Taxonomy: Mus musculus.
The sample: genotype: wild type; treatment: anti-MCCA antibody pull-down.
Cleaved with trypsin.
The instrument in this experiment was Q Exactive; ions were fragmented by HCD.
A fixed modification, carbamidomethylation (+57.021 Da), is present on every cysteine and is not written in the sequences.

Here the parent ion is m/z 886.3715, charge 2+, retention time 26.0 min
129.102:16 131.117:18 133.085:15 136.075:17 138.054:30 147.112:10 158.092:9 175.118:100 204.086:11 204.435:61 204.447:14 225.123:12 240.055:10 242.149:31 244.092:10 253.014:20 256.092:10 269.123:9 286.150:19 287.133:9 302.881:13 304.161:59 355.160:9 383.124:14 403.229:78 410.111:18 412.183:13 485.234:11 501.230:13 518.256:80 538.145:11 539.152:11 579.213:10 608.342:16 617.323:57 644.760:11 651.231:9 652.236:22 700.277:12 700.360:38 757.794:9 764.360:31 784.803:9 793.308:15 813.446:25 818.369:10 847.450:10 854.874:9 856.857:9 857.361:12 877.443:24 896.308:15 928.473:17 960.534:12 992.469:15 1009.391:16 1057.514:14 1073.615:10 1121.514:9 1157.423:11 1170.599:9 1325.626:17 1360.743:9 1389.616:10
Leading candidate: LQNEIEDLM[Oxidation]VDVER, carrying an iron(III) ion in place of three protons (+52.911 Da) at an undetermined site
Match confidence: 90%
Alternative assignments: none
Fragment assignments: 158.092 is y1-NH3 | 175.118 is y1 | 225.123 is b2-NH3 | 242.149 is b2 | 286.150 is y2-H2O | 287.133 is y2-NH3 | 304.161 is y2 | 403.229 is y3 | 501.230 is y4-NH3 | 518.256 is y4 | 538.145 is b4 | 617.323 is y5 | 651.231 is b5 | 700.360 is y6-CH4SO | 764.360 is y6 | 813.446 is y7-CH4SO | 877.443 is y7 | 928.473 is y8-CH4SO | 992.469 is y8 | 1057.514 is y9-CH4SO | 1121.514 is y9 | 1170.599 is y10-CH4SO